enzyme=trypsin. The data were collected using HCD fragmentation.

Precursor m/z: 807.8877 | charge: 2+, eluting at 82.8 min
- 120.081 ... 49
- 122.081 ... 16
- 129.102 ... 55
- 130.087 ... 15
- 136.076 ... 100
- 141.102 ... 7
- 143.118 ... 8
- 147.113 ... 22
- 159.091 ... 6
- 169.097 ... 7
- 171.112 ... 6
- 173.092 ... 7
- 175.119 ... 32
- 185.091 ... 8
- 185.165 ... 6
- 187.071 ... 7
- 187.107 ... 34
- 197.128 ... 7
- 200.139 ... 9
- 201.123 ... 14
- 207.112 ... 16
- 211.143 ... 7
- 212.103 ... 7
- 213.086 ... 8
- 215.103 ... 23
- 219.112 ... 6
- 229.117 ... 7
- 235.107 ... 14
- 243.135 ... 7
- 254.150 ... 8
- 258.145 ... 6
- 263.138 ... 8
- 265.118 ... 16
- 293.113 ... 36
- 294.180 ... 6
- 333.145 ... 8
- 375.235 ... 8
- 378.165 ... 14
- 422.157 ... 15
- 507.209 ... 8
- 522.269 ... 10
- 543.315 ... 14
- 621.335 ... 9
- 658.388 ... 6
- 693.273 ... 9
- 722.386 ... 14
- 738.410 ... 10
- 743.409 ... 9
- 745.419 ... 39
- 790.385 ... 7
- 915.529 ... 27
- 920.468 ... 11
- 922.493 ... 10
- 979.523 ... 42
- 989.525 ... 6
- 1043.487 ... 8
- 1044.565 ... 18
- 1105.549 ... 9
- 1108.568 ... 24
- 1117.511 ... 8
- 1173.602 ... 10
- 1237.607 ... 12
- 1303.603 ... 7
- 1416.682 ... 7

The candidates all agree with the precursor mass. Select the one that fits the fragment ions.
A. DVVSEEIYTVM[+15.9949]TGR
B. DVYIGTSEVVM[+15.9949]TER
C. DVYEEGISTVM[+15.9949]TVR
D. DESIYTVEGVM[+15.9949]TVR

DVYEEGISTVM[+15.9949]TVR, candidate C.

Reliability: confident
Interpreted peaks:
- Imm-Y, 136.076
- y9, 979.523
- y7-CH4SO, 745.419
- a2, 187.107
- y1, 175.119
- y9-CH4SO, 915.529
- y10, 1108.568
- b2, 215.103
- y10-CH4SO, 1044.565
- int(YEE), 422.157
- b3, 378.165
- y6, 722.386
- y11, 1237.607
- y4, 522.269
- y8, 922.493
- y11-CH4SO, 1173.602
- y5, 621.335
- b6, 693.273
- b4, 507.209
- y3, 375.235
- int(GIS), 258.145
- y6-CH4SO, 658.388